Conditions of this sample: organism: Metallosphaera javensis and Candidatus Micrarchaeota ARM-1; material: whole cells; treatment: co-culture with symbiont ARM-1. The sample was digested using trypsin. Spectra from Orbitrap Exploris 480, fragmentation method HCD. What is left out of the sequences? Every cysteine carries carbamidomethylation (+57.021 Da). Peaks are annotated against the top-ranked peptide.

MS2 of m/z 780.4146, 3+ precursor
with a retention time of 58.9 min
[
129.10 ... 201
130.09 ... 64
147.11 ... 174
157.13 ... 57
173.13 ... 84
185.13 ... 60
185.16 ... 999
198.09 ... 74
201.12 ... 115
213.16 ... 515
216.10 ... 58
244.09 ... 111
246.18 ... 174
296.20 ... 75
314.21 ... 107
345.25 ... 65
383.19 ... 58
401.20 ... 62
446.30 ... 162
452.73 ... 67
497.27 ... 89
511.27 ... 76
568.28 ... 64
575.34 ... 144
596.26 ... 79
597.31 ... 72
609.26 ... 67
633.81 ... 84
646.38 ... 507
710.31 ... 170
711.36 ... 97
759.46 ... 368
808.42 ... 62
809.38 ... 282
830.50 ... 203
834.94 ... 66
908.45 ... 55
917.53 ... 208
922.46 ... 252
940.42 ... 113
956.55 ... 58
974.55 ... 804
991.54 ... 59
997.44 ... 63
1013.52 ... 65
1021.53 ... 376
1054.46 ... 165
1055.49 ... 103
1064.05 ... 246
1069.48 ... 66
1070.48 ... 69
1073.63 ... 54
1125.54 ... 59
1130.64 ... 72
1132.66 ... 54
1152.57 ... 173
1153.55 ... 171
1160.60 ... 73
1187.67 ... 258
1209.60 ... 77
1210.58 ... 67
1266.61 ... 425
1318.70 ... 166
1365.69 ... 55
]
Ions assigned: 129.10 = y(1)-H2O+, 130.09 = y(1)-NH3+, 147.11 = y(1)+, 157.13 = internal AI-CO, 173.13 = y(3)++, 185.13 = internal AI, 185.16 = a(2)+, 198.09 = internal GSA-H2O, 201.12 = internal VT, 213.16 = b(2)+, 216.10 = internal GSA, 246.18 = y(2)+, 296.20 = b(3)-H2O+, 314.21 = b(3)+, 345.25 = y(3)+, 401.20 = internal AETV, 446.30 = y(4)+, 452.73 = b(8)-H2O++, 511.27 = b(9)++, 568.28 = b(10)-NH3++, 575.34 = y(5)+, 633.81 = b(12)++, 646.38 = y(6)+, 759.46 = y(7)+, 808.42 = b(7)+, 830.50 = y(8)+, 834.94 = y(17)++, 917.53 = y(9)+, 922.46 = b(8)+, 956.55 = y(10)-H2O+, 974.55 = y(10)+, 1013.52 = y(20)++, 1021.53 = b(9)+, 1064.05 = y(21)++, 1073.63 = y(11)+, 1130.64 = y(12)+, 1152.57 = b(10)+, 1187.67 = y(13)+, 1209.60 = b(11)+, 1266.61 = b(12)+, 1318.70 = y(14)+, 1365.69 = b(13)+
Possible peptides:
* IVTVEEHNVMGGVGSAIAETVVK - very strong, 99%
Mods: none | Chemical formula: C101H171N27O34S | Monoisotopic mass: 2338.2202 Da | Bonds covered: 19 of 22 | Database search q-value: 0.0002 | Measured neutral mass: 2338.222 Da | Residues the ladder does not order: I1-V2, V4-E6